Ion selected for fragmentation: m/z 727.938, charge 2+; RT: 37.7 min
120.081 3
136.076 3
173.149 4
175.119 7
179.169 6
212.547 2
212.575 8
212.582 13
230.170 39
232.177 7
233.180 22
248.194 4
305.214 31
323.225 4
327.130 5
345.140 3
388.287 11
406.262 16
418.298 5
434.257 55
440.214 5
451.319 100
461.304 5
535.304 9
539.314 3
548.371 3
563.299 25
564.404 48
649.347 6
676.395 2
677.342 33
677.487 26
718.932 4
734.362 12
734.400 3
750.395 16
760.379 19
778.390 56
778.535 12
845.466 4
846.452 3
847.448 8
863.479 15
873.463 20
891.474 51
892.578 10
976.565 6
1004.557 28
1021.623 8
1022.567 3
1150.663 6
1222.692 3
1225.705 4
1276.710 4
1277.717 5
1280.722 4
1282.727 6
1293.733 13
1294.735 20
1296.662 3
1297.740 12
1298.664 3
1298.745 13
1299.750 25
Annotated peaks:
305.214 whole tag
327.130 ENT-H2O internal
345.140 ENT internal
406.262 a1
434.257 b1
451.319 y1
535.304 a2
563.299 b2
564.404 y2
649.347 a3
677.342 b3
677.487 y3
718.932 parent-H2O(2+)
750.395 a4
760.379 b4-H2O
778.390 b4
778.535 y4
863.479 a5
873.463 b5-H2O
891.474 b5
892.578 y5
976.565 a6
1004.557 b6
1021.623 y6
Likeliest peptide: [+304.2071]-EENTLLK[+304.2071] [0.99]
Mods: a TMTpro tag on the N-terminus and a TMTpro tag on K7
Matched intensity: 66%
Bonds covered: 6 of 6
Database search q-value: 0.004
From protein: Unconventional myosin-Va (Myo5a, Q9QYF3)
Position in protein: 1029-1035
Stretches of unproven order: none

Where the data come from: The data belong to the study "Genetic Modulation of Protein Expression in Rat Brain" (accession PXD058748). Organism: Rattus norvegicus. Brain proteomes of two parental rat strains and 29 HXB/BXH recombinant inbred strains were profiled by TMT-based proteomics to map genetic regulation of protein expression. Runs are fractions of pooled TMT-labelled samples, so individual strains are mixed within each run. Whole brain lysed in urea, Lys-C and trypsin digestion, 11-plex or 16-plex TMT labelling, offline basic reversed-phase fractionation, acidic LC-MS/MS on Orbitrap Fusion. Sample conditions: material: whole brain. The sample was digested using trypsin. Note that the data were acquired on Orbitrap Fusion with HCD fragmentation.